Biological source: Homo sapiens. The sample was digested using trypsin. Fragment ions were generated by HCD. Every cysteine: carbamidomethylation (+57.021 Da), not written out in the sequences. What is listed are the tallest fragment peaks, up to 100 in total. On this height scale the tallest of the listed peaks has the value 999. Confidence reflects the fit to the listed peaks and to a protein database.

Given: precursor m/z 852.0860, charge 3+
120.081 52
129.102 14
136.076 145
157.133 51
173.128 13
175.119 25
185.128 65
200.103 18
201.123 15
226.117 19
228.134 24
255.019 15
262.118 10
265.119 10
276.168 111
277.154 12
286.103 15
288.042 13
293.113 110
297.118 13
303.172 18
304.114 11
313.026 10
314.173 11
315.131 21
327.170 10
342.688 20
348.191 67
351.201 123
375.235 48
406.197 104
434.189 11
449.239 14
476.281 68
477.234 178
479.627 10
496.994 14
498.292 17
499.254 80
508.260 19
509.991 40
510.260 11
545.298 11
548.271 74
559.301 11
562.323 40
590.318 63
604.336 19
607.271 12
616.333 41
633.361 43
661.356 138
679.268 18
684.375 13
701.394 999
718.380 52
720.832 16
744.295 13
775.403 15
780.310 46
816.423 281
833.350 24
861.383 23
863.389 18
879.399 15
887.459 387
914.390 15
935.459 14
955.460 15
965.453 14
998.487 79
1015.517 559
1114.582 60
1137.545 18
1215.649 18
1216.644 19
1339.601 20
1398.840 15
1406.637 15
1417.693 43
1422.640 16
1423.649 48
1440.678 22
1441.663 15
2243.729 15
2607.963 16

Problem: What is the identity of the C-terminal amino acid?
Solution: Arginine, written R.

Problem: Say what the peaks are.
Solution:
y1 +R 175.119
y2 +T 276.168
y3 +V 375.235
y4 +T 476.281
y5 +Q 604.336
y6 +P 701.394
y6²⁺ 351.201
y7 +D 816.423
y8 +A 887.459
y9 +Q 1015.517
y9²⁺ 508.260
y10 +V 1114.582
y11 +T 1215.649
y13 +SD 1417.693
b2 +AL 185.128
b3 +Y 348.191
b4 +E 477.234
b5 +L 590.318
b6 +A 661.356
b7 +G 718.380
b8 +G 775.403
b11 +TNF 1137.545
b13 +SD 1339.601
b14 +T 1440.678
y6-NH3 684.375
y6-NH3²⁺ 342.688
y9-NH3 998.487
y9-H2O²⁺ 499.254
b14-H2O 1422.640
b14-NH3 1423.649
a2 157.133
a4 449.239
a5 562.323
a6 633.361
internal-TV-CO 173.128
internal-QA 200.103
internal-TV 201.123
internal-PQ 226.117
internal-VQ 228.134
internal-NF 262.118
internal-YE-CO 265.119
internal-LY 277.154
internal-SDT-H2O 286.103
internal-YE 293.113
internal-SDT 304.114
internal-ELA 314.173
internal-QAD 315.131
internal-LYE 406.197
F immonium 120.081
Y immonium 136.076
y11 13C 1216.644

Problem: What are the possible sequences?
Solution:
#1 ALYELAGGTNFSDTVQADPQTVTR (confidence 99%)

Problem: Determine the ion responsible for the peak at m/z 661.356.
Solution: Ion b6 is the peak at m/z 661.356: the first 6 residues (ALYELA), charge 1+.

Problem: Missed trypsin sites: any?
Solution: No missed sites.